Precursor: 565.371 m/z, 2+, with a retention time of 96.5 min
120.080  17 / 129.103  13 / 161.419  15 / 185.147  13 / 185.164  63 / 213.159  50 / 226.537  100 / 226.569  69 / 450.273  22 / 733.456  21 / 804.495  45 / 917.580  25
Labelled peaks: y4+ = 450.273; y7+ +LAV = 733.456; y8+ +A = 804.495; y9+ +I = 917.580; b2+ +VL = 213.159; y1-H2O+ = 129.103; a2+ = 185.164; immonium F = 120.080
Possible identities: {"VLIALAVFVGK": "probable"}
Elemental formula: C56H96N12O12 | Intensity explained: 57% | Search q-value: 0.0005 | Neutral mass: 1128.727 Da

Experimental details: Sample origin: Fervidobacterium changbaicum. Conditions of this sample: strain: CBS-1; genome: CP026721. Proteins were subjected to digestion with trypsin. The measurements were made on Orbitrap Exploris 480.